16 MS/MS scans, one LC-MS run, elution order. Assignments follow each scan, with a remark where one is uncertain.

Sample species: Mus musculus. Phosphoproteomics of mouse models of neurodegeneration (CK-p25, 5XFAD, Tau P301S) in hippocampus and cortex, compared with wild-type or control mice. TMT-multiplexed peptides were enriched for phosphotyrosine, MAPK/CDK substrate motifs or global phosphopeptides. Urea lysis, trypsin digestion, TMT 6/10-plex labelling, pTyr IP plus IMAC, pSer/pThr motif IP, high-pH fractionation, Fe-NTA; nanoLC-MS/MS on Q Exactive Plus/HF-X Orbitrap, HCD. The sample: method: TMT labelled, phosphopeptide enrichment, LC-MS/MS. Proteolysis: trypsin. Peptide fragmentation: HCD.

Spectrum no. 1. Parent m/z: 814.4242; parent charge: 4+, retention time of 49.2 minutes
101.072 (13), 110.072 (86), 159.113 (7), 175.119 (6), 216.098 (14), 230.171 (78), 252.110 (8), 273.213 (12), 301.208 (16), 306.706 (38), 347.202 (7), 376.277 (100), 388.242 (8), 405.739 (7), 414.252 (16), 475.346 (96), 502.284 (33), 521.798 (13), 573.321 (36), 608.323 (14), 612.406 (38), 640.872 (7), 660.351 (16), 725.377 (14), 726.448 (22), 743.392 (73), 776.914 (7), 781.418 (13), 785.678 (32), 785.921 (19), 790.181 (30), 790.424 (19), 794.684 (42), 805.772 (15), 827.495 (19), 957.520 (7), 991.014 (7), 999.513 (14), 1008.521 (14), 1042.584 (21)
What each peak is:
y1	376.277
y2	475.346
y3	612.406
y3^2	306.706
y4	726.448
y5	827.495
y5^2	414.252
y7	1042.584
y7^2	521.798
b1	301.208
b2	388.242
b3	502.284
b4	573.321
b5	660.351
y5-NH3^2	405.739
b6-H3PO4	743.392
b17-H3PO4^2	1008.521
a1	273.213
int(NT)	216.098
int(NH)	252.110
Imm-Q	101.072
Imm-H	110.072
intact tag	230.171
Assignment: [TMT6plex]-ASNAST[Phospho]PTK[TMT6plex]GNTETGASVSQTNHVK[TMT6plex] (0.80)
Observed mass: 3253.668 Da

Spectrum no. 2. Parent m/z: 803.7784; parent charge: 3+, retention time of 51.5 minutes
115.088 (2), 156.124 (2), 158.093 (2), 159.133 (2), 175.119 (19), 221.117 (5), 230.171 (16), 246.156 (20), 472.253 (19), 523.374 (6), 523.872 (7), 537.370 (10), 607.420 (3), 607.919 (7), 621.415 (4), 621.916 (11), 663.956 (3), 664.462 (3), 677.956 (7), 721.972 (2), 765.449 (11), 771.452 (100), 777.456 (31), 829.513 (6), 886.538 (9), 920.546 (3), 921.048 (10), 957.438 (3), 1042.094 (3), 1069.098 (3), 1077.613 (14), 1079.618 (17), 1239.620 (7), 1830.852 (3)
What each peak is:
y1	175.119
y2	246.156
y4	472.253
b3^2	537.370
b5^2	621.415
b6^2	677.956
y1-NH3	158.093
y9-H3PO4	957.438
b11-H3PO4^2	920.546
intact tag	230.171
Assignment: [TMT6plex]-K[TMT6plex]K[TMT6plex]EPAISSQNS[Phospho]PEAR (0.70) or [TMT6plex]-K[TMT6plex]K[TMT6plex]EPAISS[Phospho]QNSPEAR (0.10) or [TMT6plex]-K[TMT6plex]K[TMT6plex]EPAIS[Phospho]SQNSPEAR (0.05)
Observed mass: 2408.313 Da

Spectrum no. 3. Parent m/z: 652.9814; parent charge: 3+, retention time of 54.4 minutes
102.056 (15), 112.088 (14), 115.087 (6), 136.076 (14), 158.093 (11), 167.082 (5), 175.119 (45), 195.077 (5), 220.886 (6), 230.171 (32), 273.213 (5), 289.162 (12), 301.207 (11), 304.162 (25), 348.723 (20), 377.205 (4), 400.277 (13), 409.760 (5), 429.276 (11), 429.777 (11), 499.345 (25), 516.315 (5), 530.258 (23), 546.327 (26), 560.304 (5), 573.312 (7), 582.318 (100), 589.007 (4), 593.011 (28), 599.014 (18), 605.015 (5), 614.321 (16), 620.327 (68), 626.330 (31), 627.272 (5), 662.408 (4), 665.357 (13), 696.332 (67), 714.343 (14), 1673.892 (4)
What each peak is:
y1	175.119
y2	304.162
y4	530.258
b1	301.207
b2	400.277
b3	499.345
b4	662.408
b5^2	409.760
b8^2	582.318
b10^2	714.343
y1-NH3	158.093
y6-H3PO4	696.332
b8-H2O^2	573.312
b10-H3PO4^2	665.357
a1	273.213
precursor-H3PO4^3	620.327
Imm-E	102.056
Imm-R-NH3	112.088
Imm-Y	136.076
intact tag	230.171
Assignment: [TMT6plex]-AVVYRETDPS[Phospho]PEER (0.95)
Molecular formula: C78[13C]4H131N21[15N]O31P; Observed mass: 1955.922 Da

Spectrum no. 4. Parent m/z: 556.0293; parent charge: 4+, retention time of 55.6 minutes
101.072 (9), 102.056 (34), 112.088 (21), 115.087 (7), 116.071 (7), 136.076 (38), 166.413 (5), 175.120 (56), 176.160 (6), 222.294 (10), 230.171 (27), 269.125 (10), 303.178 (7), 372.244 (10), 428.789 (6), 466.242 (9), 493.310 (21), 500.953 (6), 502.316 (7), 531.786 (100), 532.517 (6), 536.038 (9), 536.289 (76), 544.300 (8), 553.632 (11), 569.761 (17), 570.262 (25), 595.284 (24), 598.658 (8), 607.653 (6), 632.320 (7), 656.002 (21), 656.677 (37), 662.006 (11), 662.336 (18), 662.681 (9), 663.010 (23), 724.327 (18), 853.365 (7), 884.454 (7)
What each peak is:
y1	175.120
y2	303.178
y3	466.242
y4	595.284
y5	724.327
y6	853.365
y8^2	569.761
b3-H3PO4^2	372.244
b4-H3PO4^2	428.789
b5-H3PO4^2	493.310
Imm-Q	101.072
Imm-E	102.056
Imm-R-NH3	112.088
Imm-Y	136.076
intact tag	230.171
Assignment: [TMT6plex]-S[Phospho]K[TMT6plex]SIEEREEEYQR (0.65) or [TMT6plex]-SK[TMT6plex]S[Phospho]IEEREEEYQR (0.35)
Observed mass: 2220.088 Da

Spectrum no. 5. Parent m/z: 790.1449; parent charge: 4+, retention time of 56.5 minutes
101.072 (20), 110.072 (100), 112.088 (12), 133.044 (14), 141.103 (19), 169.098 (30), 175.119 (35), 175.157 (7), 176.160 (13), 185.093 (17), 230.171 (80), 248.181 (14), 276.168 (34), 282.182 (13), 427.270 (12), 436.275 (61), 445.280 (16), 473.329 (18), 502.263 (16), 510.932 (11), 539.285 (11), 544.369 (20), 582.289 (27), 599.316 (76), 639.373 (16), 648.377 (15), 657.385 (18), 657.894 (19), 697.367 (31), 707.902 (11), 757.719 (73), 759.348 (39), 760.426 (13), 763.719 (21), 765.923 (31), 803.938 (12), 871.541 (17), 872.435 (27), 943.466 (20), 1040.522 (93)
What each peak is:
y1	175.119
y2	276.168
y4	502.263
y5	599.316
y6	759.348
y7	872.435
y8	943.466
y9	1040.522
b8^2	697.367
b9^3	510.932
y5-NH3	582.289
b4-H3PO4	871.541
b4-H3PO4^2	436.275
b8-H3PO4^2	648.377
b10-H3PO4^2	760.426
b11-H3PO4^2	803.938
int(PA-CO)	141.103
int(PA)	169.098
int(SP)	185.093
int(PAL)	282.182
Imm-Q	101.072
Imm-H	110.072
Imm-R-NH3	112.088
Imm-C(cam)	133.044
intact tag	230.171
Assignment: [TMT6plex]-QK[TMT6plex]SS[Phospho]PVNNHSSPSQTPALC[Carbamidomethyl]PPETR (0.80) or [TMT6plex]-QK[TMT6plex]S[Phospho]SPVNNHSSPSQTPALC[Carbamidomethyl]PPETR (0.15)
Observed mass: 3156.550 Da

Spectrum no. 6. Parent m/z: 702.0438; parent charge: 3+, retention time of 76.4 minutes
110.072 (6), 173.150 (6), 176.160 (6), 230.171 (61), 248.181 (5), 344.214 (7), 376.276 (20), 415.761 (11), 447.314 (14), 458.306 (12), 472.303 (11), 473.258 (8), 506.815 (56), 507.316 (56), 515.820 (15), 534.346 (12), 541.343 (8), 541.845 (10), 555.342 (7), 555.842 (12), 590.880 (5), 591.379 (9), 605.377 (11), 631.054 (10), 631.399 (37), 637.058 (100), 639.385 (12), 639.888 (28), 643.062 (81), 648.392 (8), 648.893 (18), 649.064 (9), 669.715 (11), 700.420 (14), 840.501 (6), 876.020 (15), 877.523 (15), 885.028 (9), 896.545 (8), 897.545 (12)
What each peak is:
y1	376.276
y2	447.314
y3	534.346
y4	631.399
b1	344.214
b2	473.258
b3^2	415.761
b4^2	472.303
y5-H3PO4	700.420
y7-H3PO4	896.545
b5-H3PO4^2	506.815
b6-H3PO4^2	555.342
intact tag	230.171
b5-H3PO4^2 isotope	507.316
Assignment: [TMT6plex]-NEK[TMT6plex]LS[Phospho]PVS[Phospho]PSAK[TMT6plex] (0.99)
Molecular formula: C78[13C]12H155N18[15N]3O31P2; Observed mass: 2103.110 Da

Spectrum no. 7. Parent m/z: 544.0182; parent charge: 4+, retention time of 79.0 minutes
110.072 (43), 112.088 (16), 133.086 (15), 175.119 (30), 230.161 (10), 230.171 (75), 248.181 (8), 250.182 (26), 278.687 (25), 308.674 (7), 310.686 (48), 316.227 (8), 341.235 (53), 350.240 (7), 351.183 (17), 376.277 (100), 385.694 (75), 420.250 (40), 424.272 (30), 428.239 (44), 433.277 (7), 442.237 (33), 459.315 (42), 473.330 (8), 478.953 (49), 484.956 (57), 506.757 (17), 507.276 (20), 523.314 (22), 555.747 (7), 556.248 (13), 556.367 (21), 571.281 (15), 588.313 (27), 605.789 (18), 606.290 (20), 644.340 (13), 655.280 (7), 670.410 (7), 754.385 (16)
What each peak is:
y1	376.277
y2	523.314
y3^2	310.686
b3	507.276
b4	644.340
b5^2	351.183
b8^2	555.747
y2-CH4SO	459.315
y3-CH4SO	556.367
y3-CH4SO^2	278.687
y5-CH4SO	670.410
b6-H3PO4^2	385.694
b7-H3PO4^2	442.237
b8-H3PO4^2	506.757
b9-H3PO4^2	571.281
Imm-H	110.072
intact tag	230.171
Assignment: [TMT6plex]-GGYHGS[Phospho]LEESLGGPM[Oxidation]K[TMT6plex] (0.99)
Molecular formula: C85[13C]8H148N21[15N]2O32PS; Observed mass: 2172.044 Da

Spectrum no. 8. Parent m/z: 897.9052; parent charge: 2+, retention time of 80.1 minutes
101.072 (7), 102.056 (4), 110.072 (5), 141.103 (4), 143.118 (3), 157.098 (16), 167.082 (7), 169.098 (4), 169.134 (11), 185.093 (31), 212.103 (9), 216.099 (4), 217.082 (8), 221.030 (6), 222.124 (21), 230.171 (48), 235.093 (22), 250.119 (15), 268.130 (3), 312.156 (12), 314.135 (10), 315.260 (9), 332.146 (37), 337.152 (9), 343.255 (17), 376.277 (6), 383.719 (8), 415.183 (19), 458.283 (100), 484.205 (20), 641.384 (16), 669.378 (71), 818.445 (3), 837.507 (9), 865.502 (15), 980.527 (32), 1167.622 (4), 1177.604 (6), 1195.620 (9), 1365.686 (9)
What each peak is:
y2	235.093
y3	332.146
b1	343.255
b2	458.283
b4	669.378
b6	865.502
b7	980.527
b9	1195.620
y2-H2O	217.082
y3-H2O	314.135
y4-H3PO4	415.183
b9-H2O	1177.604
b11-H3PO4	1365.686
a1	315.260
a4	641.384
a6	837.507
a9	1167.622
int(PS-CO)	157.098
int(PS-H2O)	167.082
int(PS)	185.093
int(PN)	212.103
int(SQ)	216.099
int(PVD)	312.156
Imm-Q	101.072
Imm-E	102.056
intact tag	230.171
Assignment: [TMT6plex]-IDPNPVDSQST[Phospho]PSE (0.85) or [TMT6plex]-IDPNPVDSQS[Phospho]TPSE (0.10)
Molecular formula: C69[13C]4H117N17[15N]O32P; Observed mass: 1793.796 Da

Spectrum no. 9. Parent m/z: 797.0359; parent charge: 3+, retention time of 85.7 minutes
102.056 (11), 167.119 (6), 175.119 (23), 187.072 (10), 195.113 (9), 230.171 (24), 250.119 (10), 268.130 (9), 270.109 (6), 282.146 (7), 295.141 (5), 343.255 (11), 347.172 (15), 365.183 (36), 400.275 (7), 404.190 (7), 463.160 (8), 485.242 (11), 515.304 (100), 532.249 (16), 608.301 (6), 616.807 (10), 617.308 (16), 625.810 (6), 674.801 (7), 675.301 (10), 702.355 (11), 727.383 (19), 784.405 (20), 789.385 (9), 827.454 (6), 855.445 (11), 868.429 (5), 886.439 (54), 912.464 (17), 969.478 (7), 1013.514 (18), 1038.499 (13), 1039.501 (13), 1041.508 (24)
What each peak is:
y1	175.119
y3	347.172
y4	404.190
y6	532.249
y8	702.355
y9	789.385
y10	886.439
y14^2	674.801
b1	343.255
b2	400.275
b3	515.304
b5	727.383
b6	784.405
b7	855.445
b8	912.464
b9	1041.508
y10-H2O	868.429
y11-H3PO4	969.478
y11-H3PO4^2	485.242
y14-H3PO4^2	625.810
a7	827.454
a9	1013.514
int(PP-CO)	167.119
int(GE)	187.072
int(PP)	195.113
int(GDP)	270.109
int(PPS)	282.146
int(PPST[Phospho])	463.160
Imm-E	102.056
intact tag	230.171
y14^2 isotope	675.301
Assignment: [TMT6plex]-LGDPDGAGEPPST[Phospho]PSGLGAGGDR (0.95)
Molecular formula: C93[13C]4H155N27[15N]O40P; Observed mass: 2388.086 Da

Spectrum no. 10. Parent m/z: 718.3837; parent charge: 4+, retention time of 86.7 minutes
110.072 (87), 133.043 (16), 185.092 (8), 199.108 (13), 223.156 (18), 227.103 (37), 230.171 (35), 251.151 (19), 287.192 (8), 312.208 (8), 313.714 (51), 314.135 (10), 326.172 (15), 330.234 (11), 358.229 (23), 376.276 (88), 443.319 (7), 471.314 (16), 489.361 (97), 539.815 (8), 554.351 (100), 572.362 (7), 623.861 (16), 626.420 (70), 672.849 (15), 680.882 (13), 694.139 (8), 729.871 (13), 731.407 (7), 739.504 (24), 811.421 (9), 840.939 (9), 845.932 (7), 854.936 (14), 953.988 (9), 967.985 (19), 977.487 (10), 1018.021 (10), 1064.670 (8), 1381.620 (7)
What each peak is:
y1	376.276
y2	489.361
y3	626.420
y3^2	313.714
y4	739.504
y7	1064.670
b1	287.192
b2	358.229
b3	471.314
b4	572.362
b11^2	672.849
b12^2	729.871
b4-H2O	554.351
b9-H3PO4^2	539.815
b11-H3PO4^2	623.861
b12-H3PO4^2	680.882
b13-H3PO4^2	731.407
b14-H3PO4^2	811.421
b15-H3PO4^2	854.936
b17-H3PO4^2	967.985
a2	330.234
a3	443.319
int(SP)	185.092
int(TP)	199.108
int(IH-CO)	223.156
int(PE)	227.103
int(IH)	251.151
int(SPE)	314.135
int(PEV)	326.172
Imm-H	110.072
Imm-C(cam)	133.043
intact tag	230.171
Assignment: [TMT6plex]-GAITPPRSS[Phospho]PANTC[Carbamidomethyl]SPEVIHLK[TMT6plex] (0.65) or [TMT6plex]-GAITPPRS[Phospho]SPANTC[Carbamidomethyl]SPEVIHLK[TMT6plex] (0.15) or [TMT6plex]-GAIT[Phospho]PPRSSPANTC[Carbamidomethyl]SPEVIHLK[TMT6plex] (0.15)
Observed mass: 2869.506 Da

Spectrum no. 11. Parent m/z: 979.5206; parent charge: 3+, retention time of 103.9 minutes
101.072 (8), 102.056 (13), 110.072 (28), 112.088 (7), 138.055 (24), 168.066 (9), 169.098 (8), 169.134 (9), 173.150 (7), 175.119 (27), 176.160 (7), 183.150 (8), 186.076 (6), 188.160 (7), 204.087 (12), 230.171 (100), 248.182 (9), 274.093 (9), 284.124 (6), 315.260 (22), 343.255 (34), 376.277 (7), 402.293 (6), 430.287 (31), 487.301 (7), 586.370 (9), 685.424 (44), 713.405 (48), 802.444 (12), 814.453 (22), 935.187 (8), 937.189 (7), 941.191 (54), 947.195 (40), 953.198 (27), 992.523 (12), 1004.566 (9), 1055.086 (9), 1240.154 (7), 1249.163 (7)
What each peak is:
y1	175.119
y4	487.301
y5	586.370
y7	802.444
y10^2	685.424
b1	343.255
b2	430.287
b5	713.405
b6	814.453
a1	315.260
a2	402.293
int(PAD)	284.124
Imm-Q	101.072
Imm-E	102.056
Imm-R-NH3	112.088
intact tag	230.171
Assignment: [TMT6plex]-ISPADTPVSESSS[Phospho]PLK[TMT6plex]SEVLAQR (0.50) or [TMT6plex]-ISPADTPVS[Phospho]ESSSPLK[TMT6plex]SEVLAQR (0.15) or [TMT6plex]-ISPADTPVSES[Phospho]SSPLK[TMT6plex]SEVLAQR (0.10) or [TMT6plex]-ISPADTPVSESS[Phospho]SPLK[TMT6plex]SEVLAQR (0.10)
Observed mass: 2935.540 Da

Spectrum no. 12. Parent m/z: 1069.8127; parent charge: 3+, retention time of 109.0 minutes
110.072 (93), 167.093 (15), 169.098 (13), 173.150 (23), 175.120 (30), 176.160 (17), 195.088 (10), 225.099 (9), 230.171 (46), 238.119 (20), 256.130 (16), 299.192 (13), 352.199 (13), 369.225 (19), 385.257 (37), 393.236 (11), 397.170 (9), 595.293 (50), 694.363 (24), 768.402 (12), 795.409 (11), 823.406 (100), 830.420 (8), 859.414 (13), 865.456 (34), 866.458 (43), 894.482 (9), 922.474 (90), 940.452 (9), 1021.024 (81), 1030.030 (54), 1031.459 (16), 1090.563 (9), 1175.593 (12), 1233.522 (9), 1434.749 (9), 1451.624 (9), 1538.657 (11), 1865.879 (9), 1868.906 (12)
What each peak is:
y1	175.120
y3	385.257
b1	393.236
b3	595.293
b4	694.363
b5	823.406
b6	922.474
b8	1090.563
y8-H3PO4	859.414
y10-H3PO4	1031.459
y12-H3PO4	1233.522
y14-H3PO4	1451.624
y15-H3PO4	1538.657
a5	795.409
a6	894.482
int(GH-CO)	167.093
int(PA)	169.098
int(GH)	195.088
int(HS)	225.099
int(PAS-H2O)	238.119
int(PAS)	256.130
Imm-H	110.072
intact tag	230.171
Assignment: [TMT6plex]-YSDVEVPASVTGHSFASDGDSGTC[Carbamidomethyl]S[Phospho]PLR (0.75) or [TMT6plex]-YSDVEVPASVTGHSFASDGDS[Phospho]GTC[Carbamidomethyl]SPLR (0.15) or [TMT6plex]-YSDVEVPASVTGHSFASDGDSGT[Phospho]C[Carbamidomethyl]SPLR (0.10)
Observed mass: 3206.416 Da

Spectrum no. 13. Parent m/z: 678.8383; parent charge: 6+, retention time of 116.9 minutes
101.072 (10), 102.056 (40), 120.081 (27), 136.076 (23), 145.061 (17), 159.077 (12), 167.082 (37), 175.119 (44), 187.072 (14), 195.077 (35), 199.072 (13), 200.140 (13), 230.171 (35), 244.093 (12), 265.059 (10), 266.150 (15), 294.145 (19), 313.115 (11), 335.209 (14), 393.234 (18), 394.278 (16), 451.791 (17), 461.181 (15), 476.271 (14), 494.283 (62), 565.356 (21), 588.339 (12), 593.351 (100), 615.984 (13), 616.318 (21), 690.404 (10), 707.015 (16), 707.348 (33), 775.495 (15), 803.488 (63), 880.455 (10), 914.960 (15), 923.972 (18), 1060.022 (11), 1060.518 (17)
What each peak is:
y1	175.119
y4^2	394.278
y5^2	451.791
y8^2	588.339
y14^3	615.984
y17^2	1060.022
y17^3	707.015
b1	393.234
b2	494.283
b3	593.351
b4	690.404
b5	803.488
y14-NH3^2	914.960
b2-H2O	476.271
a3	565.356
a5	775.495
int(SG)	145.061
int(GT)	159.077
int(GE)	187.072
int(QD)	244.093
int(PS[Phospho])	265.059
int(PS[Phospho]PV)	461.181
Imm-Q	101.072
Imm-E	102.056
Imm-F	120.081
Imm-Y	136.076
intact tag	230.171
y14^3 isotope	616.318
y17^3 isotope	707.348
y17^2 isotope	1060.518
Assignment: [TMT6plex]-YTVPLPS[Phospho]PVQDSENLSGESGSFYEGTDDK[TMT6plex]VRR (0.80) or [TMT6plex]-YTVPLPSPVQDS[Phospho]ENLSGESGSFYEGTDDK[TMT6plex]VRR (0.05)
Observed mass: 4066.986 Da

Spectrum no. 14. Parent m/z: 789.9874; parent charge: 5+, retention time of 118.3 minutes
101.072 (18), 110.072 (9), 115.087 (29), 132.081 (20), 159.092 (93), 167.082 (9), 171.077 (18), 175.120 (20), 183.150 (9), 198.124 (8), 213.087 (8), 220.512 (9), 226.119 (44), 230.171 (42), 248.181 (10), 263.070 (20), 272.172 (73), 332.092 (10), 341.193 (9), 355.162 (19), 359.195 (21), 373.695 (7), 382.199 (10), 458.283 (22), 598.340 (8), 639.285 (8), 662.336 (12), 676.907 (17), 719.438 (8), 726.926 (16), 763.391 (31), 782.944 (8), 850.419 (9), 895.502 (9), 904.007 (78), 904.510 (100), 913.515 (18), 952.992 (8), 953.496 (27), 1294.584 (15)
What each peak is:
y1	175.120
y2	272.172
y14^2	952.992
b2	458.283
b4	662.336
b5	763.391
b6	850.419
b10	1294.584
y3-H3PO4	341.193
y11-H3PO4^2	726.926
y14-H3PO4^2	904.007
b4-CH4SO	598.340
int(PQ-CO)	198.124
int(PQ)	226.119
int(DM[Oxidation])	263.070
int(PQE)	355.162
Imm-Q	101.072
Imm-W	159.092
intact tag	230.171
y14-H3PO4^2 isotope	904.510
Assignment: [TMT6plex]-VEM[Oxidation]GTSSQNDVDM[Oxidation]SWIPQETLNQINK[TMT6plex]AS[Phospho]PR (0.90)
Molecular formula: C157[13C]8H268N43[15N]2O60PS2; Observed mass: 3944.901 Da

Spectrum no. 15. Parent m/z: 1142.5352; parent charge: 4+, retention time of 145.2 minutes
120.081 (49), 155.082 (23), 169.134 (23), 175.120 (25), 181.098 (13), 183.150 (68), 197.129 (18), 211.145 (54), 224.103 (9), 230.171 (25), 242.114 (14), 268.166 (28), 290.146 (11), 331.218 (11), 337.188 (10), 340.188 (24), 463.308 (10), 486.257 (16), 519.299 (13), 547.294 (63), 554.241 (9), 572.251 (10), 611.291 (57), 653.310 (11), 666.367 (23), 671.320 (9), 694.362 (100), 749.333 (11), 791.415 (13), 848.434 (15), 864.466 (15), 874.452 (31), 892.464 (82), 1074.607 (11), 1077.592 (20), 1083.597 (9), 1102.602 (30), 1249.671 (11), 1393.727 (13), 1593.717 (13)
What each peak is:
y1	175.120
y2	290.146
y5	611.291
b1	331.218
b3	547.294
b4	694.362
b5	791.415
b6	892.464
b8	1102.602
b9	1249.671
b11	1393.727
y14-H3PO4	1593.717
b6-H2O	874.452
a3	519.299
a4	666.367
a6	864.466
a8	1074.607
int(GP)	155.082
int(PV-CO)	169.134
int(PL-CO)	183.150
int(PV)	197.129
int(PL)	211.145
int(SGP-H2O)	224.103
int(SGP)	242.114
int(GPL)	268.166
int(PLE)	340.188
int(PVAC[Carbamidomethyl]GS)	572.251
Imm-F	120.081
intact tag	230.171
Assignment: [TMT6plex]-TSEFPTPLFSGPLEPVAC[Carbamidomethyl]GSVISEGSPLTEQEESS[Phospho]PSHDR (0.70) or [TMT6plex]-TSEFPTPLFSGPLEPVAC[Carbamidomethyl]GSVISEGSPLTEQEES[Phospho]SPSHDR (0.15)
Observed mass: 4566.112 Da

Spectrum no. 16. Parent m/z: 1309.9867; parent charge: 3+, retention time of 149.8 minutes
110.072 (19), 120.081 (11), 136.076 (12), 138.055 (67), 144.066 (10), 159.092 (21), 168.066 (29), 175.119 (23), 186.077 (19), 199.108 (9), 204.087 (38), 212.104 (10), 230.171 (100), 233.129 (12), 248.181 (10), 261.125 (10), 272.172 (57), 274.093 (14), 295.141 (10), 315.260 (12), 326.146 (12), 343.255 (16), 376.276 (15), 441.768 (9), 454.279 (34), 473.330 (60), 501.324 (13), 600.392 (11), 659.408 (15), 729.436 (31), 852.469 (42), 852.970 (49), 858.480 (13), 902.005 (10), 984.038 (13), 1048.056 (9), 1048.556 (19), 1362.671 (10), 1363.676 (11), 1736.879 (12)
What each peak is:
y1	175.119
y2	272.172
b1	343.255
b3	501.324
b5	729.436
b6	858.480
b11^2	852.469
b12^2	902.005
b14^2	1048.056
y4-H3PO4	454.279
y13-H3PO4	1362.671
b27-NH3^2	1736.879
a1	315.260
a3	473.330
int(PY-CO)	233.129
int(PY)	261.125
Imm-F	120.081
Imm-Y	136.076
intact tag	230.171
b11^2 isotope	852.970
b14^2 isotope	1048.556
y13-H3PO4 isotope	1363.676
Assignment: [TMT6plex]-LGTIDEPK[TMT6plex]FEDVYEPYISTGSFSINDLS[Phospho]PR (0.80)
Observed mass: 3926.938 Da